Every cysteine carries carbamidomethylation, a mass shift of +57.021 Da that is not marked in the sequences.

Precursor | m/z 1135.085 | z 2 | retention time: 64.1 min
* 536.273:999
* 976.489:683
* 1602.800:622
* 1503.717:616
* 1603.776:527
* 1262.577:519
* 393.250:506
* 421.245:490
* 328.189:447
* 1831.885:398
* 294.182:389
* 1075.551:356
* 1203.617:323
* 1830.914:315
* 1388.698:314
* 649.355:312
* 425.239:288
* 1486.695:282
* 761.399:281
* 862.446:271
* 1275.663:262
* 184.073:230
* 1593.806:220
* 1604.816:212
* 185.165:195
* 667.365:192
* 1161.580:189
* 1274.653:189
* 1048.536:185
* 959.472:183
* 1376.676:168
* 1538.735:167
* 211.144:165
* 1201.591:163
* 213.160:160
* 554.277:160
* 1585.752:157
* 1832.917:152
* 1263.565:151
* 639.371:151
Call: EPLVDIVDNAQVNTNNCLLK, 98%
Mods: only the fixed ones; Elemental formula: C96H161N27O34S; Theoretical neutral mass: 2268.1420 Da; Share of listed intensity explained: 68%
Peak annotations: 185.17 = internal LV-CO, 211.14 = internal PL, 213.16 = internal LV, 328.19 = internal LVD, 421.25 = b4-H2O, 425.24 = internal PLVD, 536.27 = b5-H2O, 554.28 = b5, 639.37 = a6, 649.36 = b6-H2O, 667.37 = b6, 761.40 = y6, 862.45 = y7, 959.47 = y8-NH3, 976.49 = y8, 1048.54 = b10-H2O, 1075.55 = y9, 1203.62 = y10, 1274.65 = y11, 1275.66 = b12-H2O, 1388.70 = y12, 1486.70 = y13-NH3, 1503.72 = y13, 1585.75 = y14-NH3, 1602.80 = y14, 1830.91 = y16

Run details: Proteins were proteolysed with trypsin. These are HCD spectra.